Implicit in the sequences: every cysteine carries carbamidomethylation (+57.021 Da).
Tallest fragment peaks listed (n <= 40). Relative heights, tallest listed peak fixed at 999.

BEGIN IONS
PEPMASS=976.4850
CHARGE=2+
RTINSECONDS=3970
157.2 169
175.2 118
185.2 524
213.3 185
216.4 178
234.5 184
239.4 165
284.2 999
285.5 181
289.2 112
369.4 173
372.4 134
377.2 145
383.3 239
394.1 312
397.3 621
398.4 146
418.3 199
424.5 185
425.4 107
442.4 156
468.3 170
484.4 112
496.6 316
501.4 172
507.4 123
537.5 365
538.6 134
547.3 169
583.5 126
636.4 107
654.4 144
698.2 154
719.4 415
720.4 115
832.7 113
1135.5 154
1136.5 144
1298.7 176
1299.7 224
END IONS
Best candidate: ALVLVSAYTSDLGDENER
Estimated confidence: 0.50
Next best: AIVLVSAYTSDLGDENER - 0.50
Precursor neutral mass: 1950.955 Da
Fragment annotation for the first candidate: y1 175.2; y3 418.3; y4 547.3; y6 719.4; y10 1135.5; y11 1298.7; b2 185.2; b3 284.2; b4 397.3; b5 496.6; b6 583.5; b7 654.4; b7-H2O 636.4; a4 369.4; a2 or y1-H2O 157.2; b4 13C 398.4; y6 13C 720.4

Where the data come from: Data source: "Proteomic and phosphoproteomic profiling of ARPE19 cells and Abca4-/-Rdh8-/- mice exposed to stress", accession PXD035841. Species in the dataset: Homo sapiens and Mus musculus. Conditions of this sample: genotype: Abca4-/-Rdh8-/- double knockout; material: retina. Protease: trypsin. How were the spectra acquired? On Orbitrap Fusion Lumos, using HCD. Expect fragment mass errors of up to 0.5 m/z.